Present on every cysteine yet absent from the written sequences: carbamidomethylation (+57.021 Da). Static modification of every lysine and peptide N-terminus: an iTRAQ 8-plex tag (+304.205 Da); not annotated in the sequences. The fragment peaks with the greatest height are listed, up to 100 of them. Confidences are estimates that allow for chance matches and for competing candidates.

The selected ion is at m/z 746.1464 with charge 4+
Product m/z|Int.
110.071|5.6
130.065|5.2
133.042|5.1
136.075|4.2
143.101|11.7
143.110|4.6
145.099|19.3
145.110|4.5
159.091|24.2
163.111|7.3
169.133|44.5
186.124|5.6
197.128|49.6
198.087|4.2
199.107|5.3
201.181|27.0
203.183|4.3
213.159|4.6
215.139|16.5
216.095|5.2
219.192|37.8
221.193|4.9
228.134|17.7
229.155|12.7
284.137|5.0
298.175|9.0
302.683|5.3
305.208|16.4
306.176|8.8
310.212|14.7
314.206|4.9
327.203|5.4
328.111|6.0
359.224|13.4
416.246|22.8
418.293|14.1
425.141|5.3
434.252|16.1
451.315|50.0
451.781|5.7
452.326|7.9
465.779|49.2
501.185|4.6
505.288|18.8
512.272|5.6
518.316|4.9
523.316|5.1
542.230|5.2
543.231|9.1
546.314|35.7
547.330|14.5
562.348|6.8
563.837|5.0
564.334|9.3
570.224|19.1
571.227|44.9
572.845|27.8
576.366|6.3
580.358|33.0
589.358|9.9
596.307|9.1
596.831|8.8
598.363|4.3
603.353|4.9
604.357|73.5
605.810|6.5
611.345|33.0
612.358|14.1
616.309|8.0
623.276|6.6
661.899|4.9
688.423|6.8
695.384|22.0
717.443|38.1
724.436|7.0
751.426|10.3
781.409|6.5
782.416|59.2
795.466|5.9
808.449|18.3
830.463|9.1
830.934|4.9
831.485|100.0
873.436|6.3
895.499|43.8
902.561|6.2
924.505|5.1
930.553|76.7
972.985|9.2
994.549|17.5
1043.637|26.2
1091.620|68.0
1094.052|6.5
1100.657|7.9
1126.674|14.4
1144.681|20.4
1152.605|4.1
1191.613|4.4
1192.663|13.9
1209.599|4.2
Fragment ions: 110.071 -> H immonium, 133.042 -> C(cam) immonium, 159.091 -> W immonium, 305.208 -> whole tag, 306.176 -> y2++, 418.293 -> b1, 451.315 -> y1, 547.330 -> b2, 576.366 -> a3, 604.357 -> b3, 611.345 -> y2, 724.436 -> y3, 751.426 -> b4, 795.466 -> y4, 808.449 -> b5, 924.505 -> y5, 972.985 -> b15++, 1094.052 -> b17++, 1152.605 -> y7, 1191.613 -> b8-H2O, 1209.599 -> b8
Top candidate: LEGFGWNTLVVDGHDIEAICK, high
Mods: only the fixed ones
Formula: C120[13C]14H209N33[15N]2O39S
Calculated monoisotopic mass: 2980.5578 Da
Precursor error: -0.4 ppm
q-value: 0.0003
Protein match: transketolase (C7M84_021151, A0A423SA92)
Residues: 206-226
Taxon: Penaeus vannamei
Observed mass: 2980.556 Da
Order not fixed by the main ion series: W6-T8, L9-H14
Likely co-fragmented peptide: EAVLNVLTPVLSDEK (3+, m/z 745.77): 505.288 -> b2, 580.358 -> y2, 695.384 -> y3, 717.443 -> b4, 782.416 -> y4, 831.485 -> b5, 895.499 -> y5, 930.553 -> b6, 1043.637 -> b7, 1091.620 -> y7, 1144.681 -> b8, 1192.663 -> y8

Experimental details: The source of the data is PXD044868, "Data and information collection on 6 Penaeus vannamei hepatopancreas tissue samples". Sample origin: Penaeus vannamei. Recorded for this sample: material: hepatopancreas; treatment: white spot syndrome virus infection; time: 12 h post infection. Enzymatic digestion was performed using trypsin. Recorded on Q Exactive HF.